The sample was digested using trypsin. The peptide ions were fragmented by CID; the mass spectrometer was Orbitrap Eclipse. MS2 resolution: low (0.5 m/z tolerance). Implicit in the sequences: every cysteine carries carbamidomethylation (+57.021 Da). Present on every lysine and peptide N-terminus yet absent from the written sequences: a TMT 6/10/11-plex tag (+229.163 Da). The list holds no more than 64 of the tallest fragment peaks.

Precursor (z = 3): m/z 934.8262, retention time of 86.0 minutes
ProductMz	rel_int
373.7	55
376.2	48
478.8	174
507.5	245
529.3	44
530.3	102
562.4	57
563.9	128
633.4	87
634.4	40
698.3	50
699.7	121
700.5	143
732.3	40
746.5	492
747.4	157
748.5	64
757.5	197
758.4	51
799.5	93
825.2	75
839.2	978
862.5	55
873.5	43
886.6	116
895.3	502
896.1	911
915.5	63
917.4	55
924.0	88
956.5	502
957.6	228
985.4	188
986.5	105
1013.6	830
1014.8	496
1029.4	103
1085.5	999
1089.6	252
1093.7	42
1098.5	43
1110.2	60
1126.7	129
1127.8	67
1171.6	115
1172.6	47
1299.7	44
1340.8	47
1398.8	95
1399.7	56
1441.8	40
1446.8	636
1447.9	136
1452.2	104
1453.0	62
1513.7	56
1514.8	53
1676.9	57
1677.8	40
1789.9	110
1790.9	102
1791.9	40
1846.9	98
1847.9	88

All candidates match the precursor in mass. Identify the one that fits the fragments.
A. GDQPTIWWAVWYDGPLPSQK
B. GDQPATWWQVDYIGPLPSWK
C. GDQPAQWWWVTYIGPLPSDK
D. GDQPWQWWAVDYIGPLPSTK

Selected: B, GDQPATWWQVDYIGPLPSWK. Matched b and y ions stand at 3 for A, 21 for B, 5 for C and 4 for D.

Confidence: almost certain, 99%
Fragment ions:
373.7 y4++
376.2 y1
478.8 y6++
507.5 y7++
530.3 b3
562.4 y2
563.9 y8++
698.3 b5
699.7 b10++
746.5 y4
747.4 y4 M+1
757.5 b11++
799.5 b6
839.2 b12++
886.6 b13-H2O++
895.3 b13++
924.0 b14++
956.5 y6
957.6 y6 M+1
985.4 b7
986.5 b7 M+1
1013.6 y7
1029.4 b16++
1126.7 y8
1127.8 y8 M+1
1171.6 b8
1172.6 b8 M+1
1299.7 b9
1398.8 b10
1399.7 b10 M+1
1513.7 b11
1514.8 b11 M+1
1676.9 b12
1677.8 b12 M+1
1789.9 b13
1790.9 b13 M+1
1846.9 b14
1847.9 b14 M+1